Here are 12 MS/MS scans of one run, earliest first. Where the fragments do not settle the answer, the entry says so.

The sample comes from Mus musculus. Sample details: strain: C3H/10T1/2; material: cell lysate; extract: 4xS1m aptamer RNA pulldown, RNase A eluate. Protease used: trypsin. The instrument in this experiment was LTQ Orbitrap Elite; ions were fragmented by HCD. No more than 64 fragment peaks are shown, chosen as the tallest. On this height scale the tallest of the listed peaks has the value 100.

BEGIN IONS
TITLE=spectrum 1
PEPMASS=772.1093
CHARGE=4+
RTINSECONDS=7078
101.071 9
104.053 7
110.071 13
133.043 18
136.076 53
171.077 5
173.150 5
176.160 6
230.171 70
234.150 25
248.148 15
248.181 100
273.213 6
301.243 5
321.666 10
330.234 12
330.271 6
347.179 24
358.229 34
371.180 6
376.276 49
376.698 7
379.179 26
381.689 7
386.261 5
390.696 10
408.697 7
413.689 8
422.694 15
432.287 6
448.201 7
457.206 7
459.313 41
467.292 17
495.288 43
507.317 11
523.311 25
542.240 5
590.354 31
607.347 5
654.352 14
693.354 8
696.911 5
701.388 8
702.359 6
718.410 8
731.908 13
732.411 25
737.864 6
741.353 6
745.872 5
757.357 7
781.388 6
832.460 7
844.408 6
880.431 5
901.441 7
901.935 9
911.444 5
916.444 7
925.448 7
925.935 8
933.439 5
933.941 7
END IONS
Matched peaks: -
Assignment: no peptide assigned

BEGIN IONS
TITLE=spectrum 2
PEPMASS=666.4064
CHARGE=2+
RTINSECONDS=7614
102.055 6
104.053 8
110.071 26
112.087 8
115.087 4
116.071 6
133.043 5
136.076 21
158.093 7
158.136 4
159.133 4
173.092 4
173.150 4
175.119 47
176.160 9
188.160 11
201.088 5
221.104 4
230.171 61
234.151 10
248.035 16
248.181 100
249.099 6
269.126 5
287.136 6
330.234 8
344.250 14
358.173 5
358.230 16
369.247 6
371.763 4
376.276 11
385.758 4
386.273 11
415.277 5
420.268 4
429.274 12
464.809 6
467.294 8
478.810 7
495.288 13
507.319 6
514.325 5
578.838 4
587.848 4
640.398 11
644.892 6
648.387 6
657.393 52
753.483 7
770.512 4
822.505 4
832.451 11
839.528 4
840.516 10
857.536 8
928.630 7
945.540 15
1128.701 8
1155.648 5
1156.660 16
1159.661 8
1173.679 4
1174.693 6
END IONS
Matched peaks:
  175.119 y1 +R
  832.451 y8
  945.540 y9 +I
  386.273 b1 +(tmt)-R
  770.512 b5
  385.758 b5^2+
  857.536 b6 +S
  429.274 b6^2+
  478.810 b7^2+ +V
  514.325 b8^2+ +A
  578.838 b9^2+ +E
  158.093 y1-NH3
  287.136 y2-NH3
  358.173 y3-NH3
  640.398 b4-NH3
  753.483 b5-NH3
  839.528 b6-H2O
  840.516 b6-NH3
  420.268 b6-H2O^2+
  657.393 p-NH3^2+
  102.055 imm(E)
  112.087 imm(R-NH3)
  230.171 intact tag
Assignment: (tmt)-RISAISVAER at M+1, probability 99%
Elemental formula: C54[13C]4H104N17[15N]O17 | Theoretical neutral mass: 1329.7931 Da

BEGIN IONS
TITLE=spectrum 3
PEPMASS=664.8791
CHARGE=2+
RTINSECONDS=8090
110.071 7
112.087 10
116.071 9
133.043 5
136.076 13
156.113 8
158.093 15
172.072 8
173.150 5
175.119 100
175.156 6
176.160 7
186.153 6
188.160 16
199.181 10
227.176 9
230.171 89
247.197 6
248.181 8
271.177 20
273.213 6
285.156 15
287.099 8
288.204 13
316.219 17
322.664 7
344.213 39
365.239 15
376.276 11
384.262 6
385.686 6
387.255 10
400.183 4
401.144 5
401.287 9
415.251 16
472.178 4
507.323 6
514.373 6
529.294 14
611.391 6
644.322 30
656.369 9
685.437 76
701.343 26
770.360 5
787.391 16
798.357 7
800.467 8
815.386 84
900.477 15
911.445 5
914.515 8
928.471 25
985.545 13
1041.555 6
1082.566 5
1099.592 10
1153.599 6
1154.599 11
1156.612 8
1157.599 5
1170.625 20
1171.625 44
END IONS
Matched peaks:
  175.119 y1 +R
  288.204 y2 +L
  401.287 y3 +L
  514.373 y4 +L
  685.437 y6 +GN
  800.467 y7 +N(deam)
  914.515 y8 +N
  985.545 y9 +A
  344.213 b1 +(tmt)-N
  415.251 b2 +A
  529.294 b3 +N
  644.322 b4 +N(deam)
  701.343 b5 +G
  815.386 b6 +N
  928.471 b7 +L
  1041.555 b8 +L
  158.093 y1-NH3
  271.177 y2-NH3
  384.262 y3-NH3
  611.391 y5-NH3
  798.357 b6-NH3
  911.445 b7-NH3
  316.219 a1
  387.255 a2
  787.391 a6
  900.477 a7
  656.369 p-NH3^2+
  172.072 internal-GN
  199.181 internal-LL-CO
  227.176 internal-LL
  285.156 internal-GNL
  287.099 internal-NN(deam)G
  400.183 internal-N(deam)GNL
  401.144 internal-NN(deam)GN
  112.087 imm(R-NH3)
  230.171 intact tag
Assignment: (tmt)-NANN(deam)GNLLLR, probability 99%
Elemental formula: C53[13C]4H98N17[15N]O18 | Theoretical neutral mass: 1327.7411 Da | Organism: Mus musculus

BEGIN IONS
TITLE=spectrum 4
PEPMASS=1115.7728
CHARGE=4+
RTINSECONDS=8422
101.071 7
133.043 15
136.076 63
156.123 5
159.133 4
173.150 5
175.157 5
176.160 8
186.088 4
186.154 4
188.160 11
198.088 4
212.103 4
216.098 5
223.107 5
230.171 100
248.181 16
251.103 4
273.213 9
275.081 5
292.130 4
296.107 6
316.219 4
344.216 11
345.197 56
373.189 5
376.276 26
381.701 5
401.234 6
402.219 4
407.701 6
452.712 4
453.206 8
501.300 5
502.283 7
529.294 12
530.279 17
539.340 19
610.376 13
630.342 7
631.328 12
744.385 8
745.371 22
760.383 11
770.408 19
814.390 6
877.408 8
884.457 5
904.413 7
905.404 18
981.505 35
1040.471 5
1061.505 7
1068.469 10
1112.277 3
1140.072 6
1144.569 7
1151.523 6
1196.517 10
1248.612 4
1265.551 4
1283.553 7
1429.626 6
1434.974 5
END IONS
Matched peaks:
  376.276 y1 +K(tmt)
  539.340 y2 +Y
  610.376 y3 +A
  770.408 y4 +C(cam)
  884.457 y5 +N
  981.505 y6 +P
  1144.569 y7 +Y
  1140.072 y15^2+
  760.383 y15^3+
  345.197 b1 +(tmt)-N(deam)
  402.219 b2 +G
  530.279 b3 +Q
  631.328 b4 +T
  745.371 b5 +N
  905.404 b6 +C(cam)
  1068.469 b7 +Y
  1196.517 b8 +Q
  1283.553 b9 +S
  1265.551 b9-H2O
  502.283 a3
  877.408 a6
  1040.471 a7
  186.088 internal-GQ
  198.088 internal-TN-H2O
  212.103 internal-PN
  216.098 internal-TN
  223.107 internal-SY-CO
  251.103 internal-SY
  275.081 internal-NC(cam)
  292.130 internal-YQ
  101.071 imm(Q)
  133.043 imm(C(cam))
  136.076 imm(Y)
  230.171 intact tag
Assignment: (tmt)-N(deam)GQTNC(cam)YQSYSTMSITDC(cam)RETGSSK(tmt)YPNC(cam)AYK(tmt), probability 95%
Elemental formula: C178[13C]12H294N47[15N]3O65S4 | Theoretical neutral mass: 4459.0434 Da | Organism: Bos taurus

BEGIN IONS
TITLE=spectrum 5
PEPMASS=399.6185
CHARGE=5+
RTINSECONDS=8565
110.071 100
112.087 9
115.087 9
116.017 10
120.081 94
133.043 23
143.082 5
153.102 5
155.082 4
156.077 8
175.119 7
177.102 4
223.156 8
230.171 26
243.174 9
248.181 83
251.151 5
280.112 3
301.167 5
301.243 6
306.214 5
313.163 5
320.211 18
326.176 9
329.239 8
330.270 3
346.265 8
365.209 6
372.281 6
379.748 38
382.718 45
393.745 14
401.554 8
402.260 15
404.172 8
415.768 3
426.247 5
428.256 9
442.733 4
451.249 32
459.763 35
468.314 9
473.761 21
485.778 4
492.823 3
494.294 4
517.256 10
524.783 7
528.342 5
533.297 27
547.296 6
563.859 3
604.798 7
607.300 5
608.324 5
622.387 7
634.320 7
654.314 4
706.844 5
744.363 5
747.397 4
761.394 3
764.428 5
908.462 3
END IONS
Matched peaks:
  175.119 y1 +R
  402.260 y3 +RA
  329.239 b1 +(tmt)-V
  243.174 b2^2+ +R
  320.211 b4^2+ +PG
  393.745 b5^2+ +F
  473.761 b6^2+ +C(cam)
  547.296 b7^2+ +F
  468.314 b2-NH3
  622.387 b4-NH3
  301.243 a1
  404.172 internal-C(cam)SR
  517.256 internal-LC(cam)SR
  110.071 imm(H)
  112.087 imm(R-NH3)
  120.081 imm(F)
  133.043 imm(C(cam))
  230.171 intact tag
Assignment: (tmt)-VRPGFC(cam)FHLC(cam)SRAR at M+2, probability 90%
Elemental formula: C84[13C]4H139N28[15N]O20S2 | Theoretical neutral mass: 1991.0297 Da | Organism: Mus musculus

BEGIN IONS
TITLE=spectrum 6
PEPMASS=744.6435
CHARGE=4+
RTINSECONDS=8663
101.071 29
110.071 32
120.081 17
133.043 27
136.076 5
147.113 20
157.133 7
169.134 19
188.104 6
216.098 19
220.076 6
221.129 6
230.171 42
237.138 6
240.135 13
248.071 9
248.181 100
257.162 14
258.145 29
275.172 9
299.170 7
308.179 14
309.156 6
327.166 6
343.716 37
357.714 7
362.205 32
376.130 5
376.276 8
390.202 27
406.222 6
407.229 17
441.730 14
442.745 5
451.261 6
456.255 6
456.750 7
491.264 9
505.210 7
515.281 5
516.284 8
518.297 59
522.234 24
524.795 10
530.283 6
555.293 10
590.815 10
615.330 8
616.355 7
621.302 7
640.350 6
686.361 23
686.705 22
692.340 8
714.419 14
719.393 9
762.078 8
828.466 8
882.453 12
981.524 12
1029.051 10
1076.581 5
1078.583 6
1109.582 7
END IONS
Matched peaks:
  376.276 y1 +K(tmt)
  518.297 b2 +C(cam)K(tmt)
  308.179 b3^2+ +P
  714.419 b4 +V
  357.714 b4^2+
  828.466 b5 +N
  1076.581 b7 +TF
  516.284 y7-H2O^2+
  299.170 b3-H2O^2+
  406.222 b5-NH3^2+
  456.255 b6-H2O^2+
  456.750 b6-NH3^2+
  530.283 b7-NH3^2+
  133.043 a1
  376.130 internal-C(cam)SQ
  101.071 imm(Q)
  110.071 imm(H)
  120.081 imm(F)
  230.171 intact tag
Assignment: C(cam)K(tmt)PVNTFVHESLADVQAVC(cam)SQK(tmt), probability 65%

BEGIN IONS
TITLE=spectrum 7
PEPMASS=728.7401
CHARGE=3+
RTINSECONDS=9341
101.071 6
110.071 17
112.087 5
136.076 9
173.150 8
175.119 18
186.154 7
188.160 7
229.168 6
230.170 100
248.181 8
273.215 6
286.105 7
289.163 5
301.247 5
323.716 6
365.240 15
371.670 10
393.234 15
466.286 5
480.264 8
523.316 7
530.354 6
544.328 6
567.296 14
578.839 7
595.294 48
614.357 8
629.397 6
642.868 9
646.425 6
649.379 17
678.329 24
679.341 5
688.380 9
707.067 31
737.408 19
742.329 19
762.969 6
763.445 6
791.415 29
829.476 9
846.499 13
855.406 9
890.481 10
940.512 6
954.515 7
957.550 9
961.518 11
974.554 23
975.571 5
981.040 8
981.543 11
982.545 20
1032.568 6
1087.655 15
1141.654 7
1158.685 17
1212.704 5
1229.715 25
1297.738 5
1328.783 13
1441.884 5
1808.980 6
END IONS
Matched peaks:
  175.119 y1 +R
  289.163 y2 +N
  646.425 y3 +K(tmt)
  323.716 y3^2+
  846.499 y5 +AE
  974.554 y6 +Q
  1087.655 y7 +I
  544.328 y7^2+
  1158.685 y8 +A
  1229.715 y9 +A
  1328.783 y10 +V
  1441.884 y11 +I
  393.234 b1 +(tmt)-Y
  480.264 b2 +S
  595.294 b3 +D
  742.329 b4 +M(ox)
  855.406 b5 +I
  629.397 y3-NH3
  829.476 y5-NH3
  957.550 y6-NH3
  1141.654 y8-NH3
  1212.704 y9-NH3
  678.329 b4-CH4SO
  791.415 b5-CH4SO
  890.481 b6-CH4SO
  961.518 b7-CH4SO
  365.240 a1
  567.296 a3
  707.067 p-CH4SO^3+
  101.071 imm(Q)
  112.087 imm(R-NH3)
  136.076 imm(Y)
  230.170 intact tag
Assignment: (tmt)-YSDM(ox)IVAAIQAEK(tmt)NR at M+1, probability 99%
Elemental formula: C89[13C]8H161N23[15N]2O29S | Theoretical neutral mass: 2182.1822 Da

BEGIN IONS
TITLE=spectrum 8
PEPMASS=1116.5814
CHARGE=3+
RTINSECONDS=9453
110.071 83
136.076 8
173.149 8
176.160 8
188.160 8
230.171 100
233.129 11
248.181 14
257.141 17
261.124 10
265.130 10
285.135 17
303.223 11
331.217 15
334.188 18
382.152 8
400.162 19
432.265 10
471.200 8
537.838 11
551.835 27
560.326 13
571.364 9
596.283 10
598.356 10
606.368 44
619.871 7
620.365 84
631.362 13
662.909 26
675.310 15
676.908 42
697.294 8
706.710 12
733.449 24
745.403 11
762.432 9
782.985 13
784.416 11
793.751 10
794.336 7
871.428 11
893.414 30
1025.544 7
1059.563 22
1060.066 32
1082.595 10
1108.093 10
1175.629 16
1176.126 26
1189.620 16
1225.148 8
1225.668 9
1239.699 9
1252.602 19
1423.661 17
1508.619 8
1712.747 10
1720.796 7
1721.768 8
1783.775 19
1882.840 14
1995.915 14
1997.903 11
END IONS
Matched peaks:
  675.310 y6
  871.428 y8 +PV
  1712.747 y15
  1783.775 y16 +A
  1882.840 y17 +V
  1995.915 y18 +I
  331.217 b1 +(tmt)-T
  432.265 b2 +T
  560.326 b3 +Q
  631.362 b4 +A
  745.403 b5 +N
  551.835 b6^2+ +K(tmt)
  620.365 b7^2+ +H
  676.908 b8^2+ +I
  733.449 b9^2+ +I
  782.985 b10^2+ +V
  1059.563 b15^2+
  1108.093 b16^2+ +P
  1189.620 b17^2+ +Y
  303.223 a1
  233.129 internal-PY-CO
  257.141 internal-HF-CO
  261.124 internal-PY
  285.135 internal-HF
  334.188 internal-PVH
  400.162 internal-HFD
  471.200 internal-HFDA
  596.283 internal-PVHFD
  110.071 imm(H)
  136.076 imm(Y)
  230.171 intact tag
  1060.066 b15^2+ isotope
Assignment: (tmt)-TTQANK(tmt)HIIVAC(cam)EGNPYVPVHFDASV with a sodium ion in place of a proton (+21.982 Da) (unlocalised), probability 90%
Organism: Bos taurus

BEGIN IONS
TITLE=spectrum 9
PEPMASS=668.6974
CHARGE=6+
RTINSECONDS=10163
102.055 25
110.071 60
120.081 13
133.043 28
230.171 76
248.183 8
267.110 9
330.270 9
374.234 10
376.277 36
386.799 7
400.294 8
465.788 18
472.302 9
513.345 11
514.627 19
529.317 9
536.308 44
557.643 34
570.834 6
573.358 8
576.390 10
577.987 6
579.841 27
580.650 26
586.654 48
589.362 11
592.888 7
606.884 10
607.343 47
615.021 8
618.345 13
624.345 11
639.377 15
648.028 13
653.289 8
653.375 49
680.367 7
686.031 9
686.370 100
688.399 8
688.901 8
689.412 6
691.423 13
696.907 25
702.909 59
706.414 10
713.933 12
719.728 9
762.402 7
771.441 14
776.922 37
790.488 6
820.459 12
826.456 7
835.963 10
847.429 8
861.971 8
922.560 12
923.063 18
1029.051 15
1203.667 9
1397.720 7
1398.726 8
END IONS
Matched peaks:
  376.277 y1 +K(tmt)
  536.308 y2 +C(cam)
  607.343 y3 +A
  706.414 y4 +V
  820.459 y5 +N
  589.362 y6^2+ +K(tmt)
  696.907 y8^2+ +SQ
  776.922 y9^2+ +C(cam)
  826.456 y10^2+ +V
  861.971 y11^2+ +A
  374.234 b2^2+ +(tmt)-C(cam)K(tmt)
  529.317 b5^2+ +PVN
  579.841 b6^2+ +T
  653.375 b7^2+ +F
  702.909 b8^2+ +V
  771.441 b9^2+ +H
  514.627 b9^3+
  835.963 b10^2+ +E
  557.643 b10^3+
  586.654 b11^3+ +S
  624.345 b12^3+ +L
  648.028 b13^3+ +A
  1029.051 b14^2+ +D
  686.370 b14^3+
  688.399 y8-NH3^2+
  570.834 b6-H2O^2+
  267.110 internal-HE
  573.358 internal-SQK(tmt)
  102.055 imm(E)
  110.071 imm(H)
  120.081 imm(F)
  133.043 imm(C(cam))
  230.171 intact tag
  688.901 y8-NH3^2+ isotope
Assignment: (tmt)-C(cam)K(tmt)PVNTFVHESLADVQAVC(cam)SQK(tmt)NVAC(cam)K(tmt) at M+1, probability 85%; else (tmt)-C(cam)K(tmt)PVNTFVHESLADVQ(deam)AVC(cam)SQK(tmt)NVAC(cam)K(tmt), probability 15%
Either deamidation, or the instrument picked a heavier isotope.
Elemental formula: C162[13C]16H293N43[15N]4O50S3 | Theoretical neutral mass: 4005.1410 Da | Organism: Bos taurus

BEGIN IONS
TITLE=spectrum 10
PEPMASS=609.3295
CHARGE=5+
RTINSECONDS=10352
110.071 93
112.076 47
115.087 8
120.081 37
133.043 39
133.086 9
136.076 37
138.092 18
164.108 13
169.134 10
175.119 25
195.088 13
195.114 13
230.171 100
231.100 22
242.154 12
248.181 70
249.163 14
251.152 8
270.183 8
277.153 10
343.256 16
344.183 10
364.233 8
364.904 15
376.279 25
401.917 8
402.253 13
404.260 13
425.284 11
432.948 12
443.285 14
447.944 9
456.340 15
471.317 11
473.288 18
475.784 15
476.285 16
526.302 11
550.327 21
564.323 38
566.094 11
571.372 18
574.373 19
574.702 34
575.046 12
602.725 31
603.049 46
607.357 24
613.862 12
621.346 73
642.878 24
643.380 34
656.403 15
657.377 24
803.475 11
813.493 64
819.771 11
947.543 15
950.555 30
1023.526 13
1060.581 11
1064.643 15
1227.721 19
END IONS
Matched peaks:
  175.119 y1 +R
  402.253 y3 +IN
  473.288 y4 +A
  643.380 y6 +GL
  813.493 y8 +GL
  950.555 y9 +H
  475.784 y9^2+
  613.862 y11^2+ +YI
  343.256 b1 +(tmt)-L
  456.340 b2 +L
  571.372 b3 +D
  564.323 b9^2+
  621.346 b10^2+ +N
  344.183 internal-TEI
  110.071 imm(H)
  133.043 imm(C(cam))
  136.076 imm(Y)
  230.171 intact tag
  476.285 y9^2+ isotope
Assignment: (tmt)-LLDGGTRGQNAC(cam)TEIYIHGLGLAINR at M+1, probability 90%
Elemental formula: C128[13C]4H218N39[15N]O40S | Theoretical neutral mass: 3040.6079 Da | Organism: Mus musculus

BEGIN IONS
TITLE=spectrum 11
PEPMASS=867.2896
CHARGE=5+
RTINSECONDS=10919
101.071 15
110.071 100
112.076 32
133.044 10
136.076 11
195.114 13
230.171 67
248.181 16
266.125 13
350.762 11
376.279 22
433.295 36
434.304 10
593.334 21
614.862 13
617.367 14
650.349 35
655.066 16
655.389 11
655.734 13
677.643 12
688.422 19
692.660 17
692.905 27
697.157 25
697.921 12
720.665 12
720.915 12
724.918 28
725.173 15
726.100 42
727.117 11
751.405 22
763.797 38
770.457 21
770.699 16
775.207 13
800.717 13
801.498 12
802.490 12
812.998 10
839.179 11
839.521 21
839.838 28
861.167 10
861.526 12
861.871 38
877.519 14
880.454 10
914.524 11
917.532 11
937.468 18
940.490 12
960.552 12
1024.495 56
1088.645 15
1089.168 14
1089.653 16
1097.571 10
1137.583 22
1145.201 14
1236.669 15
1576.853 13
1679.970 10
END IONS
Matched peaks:
  376.279 y1 +K(tmt)
  433.295 y2 +G
  593.334 y3 +C(cam)
  650.349 y4 +G
  751.405 y5 +T
  880.454 y6 +E
  937.468 y7 +G
  1024.495 y8 +S
  1137.583 y9 +I
  1236.669 y10 +V
  350.762 b2^2+ +(tmt)-K(tmt)L
  617.367 b10^3+
  655.066 b11^3+ +L
  1088.645 b13^2+ +VN
  726.100 b13^3+
  1145.201 b14^2+ +L
  763.797 b14^3+
  801.498 b15^3+ +I
  839.521 b16^3+ +N
  877.519 b17^3+ +N
  266.125 internal-HQ
  101.071 imm(Q)
  110.071 imm(H)
  133.044 imm(C(cam))
  136.076 imm(Y)
  230.171 intact tag
Assignment: (tmt)-K(tmt)LPSYGMQK(tmt)ELVNLINNHQVTVISGETGC(cam)GK(tmt) at M+1, probability 90%
Elemental formula: C179[13C]16H324N46[15N]4O55S2 | Theoretical neutral mass: 4330.3953 Da | Organism: Mus musculus

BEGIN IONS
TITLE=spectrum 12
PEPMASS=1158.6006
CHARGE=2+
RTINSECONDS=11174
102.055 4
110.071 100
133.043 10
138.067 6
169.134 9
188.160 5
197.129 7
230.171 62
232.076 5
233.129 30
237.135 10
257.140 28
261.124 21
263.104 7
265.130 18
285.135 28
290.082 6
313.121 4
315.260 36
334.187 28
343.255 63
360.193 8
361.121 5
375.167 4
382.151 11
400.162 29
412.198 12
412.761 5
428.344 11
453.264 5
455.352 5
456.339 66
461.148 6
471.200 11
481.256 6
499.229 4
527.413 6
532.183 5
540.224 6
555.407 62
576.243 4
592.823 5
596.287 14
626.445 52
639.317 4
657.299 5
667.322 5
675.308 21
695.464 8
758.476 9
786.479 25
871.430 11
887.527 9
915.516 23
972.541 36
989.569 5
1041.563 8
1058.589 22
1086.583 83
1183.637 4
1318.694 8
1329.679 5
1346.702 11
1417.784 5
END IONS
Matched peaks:
  675.308 y6
  871.430 y8 +PV
  343.255 b1 +(tmt)-I
  456.339 b2 +I
  555.407 b3 +V
  626.445 b4 +A
  786.479 b5 +C(cam)
  915.516 b6 +E
  972.541 b7 +G
  1086.583 b8 +N
  1183.637 b9 +P
  1346.702 b10 +Y
  657.299 y6-H2O
  1329.679 b10-NH3
  315.260 a1
  428.344 a2
  527.413 a3
  758.476 a5
  887.527 a6
  1058.589 a8
  169.134 internal-VP-CO
  197.129 internal-VP
  232.076 internal-AC(cam)
  233.129 internal-PY-CO
  237.135 internal-VH
  257.140 internal-HF-CO
  261.124 internal-PY
  263.104 internal-FD
  285.135 internal-HF
  290.082 internal-C(cam)E
  334.187 internal-PVH
  360.193 internal-PYV
  361.121 internal-AC(cam)E
  375.167 internal-NPY
  400.162 internal-HFD
  461.148 internal-C(cam)EGN
  471.200 internal-HFDA
  481.256 internal-PVHF
  499.229 internal-VHFD
  596.287 internal-PVHFD
  667.322 internal-PVHFDA
  102.055 imm(E)
  110.071 imm(H)
  133.043 imm(C(cam))
  230.171 intact tag
Assignment: (tmt)-IIVAC(cam)EGNPYVPVHFDASV, probability 99%
Elemental formula: C103[13C]4H163N24[15N]O30S | Theoretical neutral mass: 2315.1823 Da | Organism: Bos taurus | Cleavage: one end was not made by the enzyme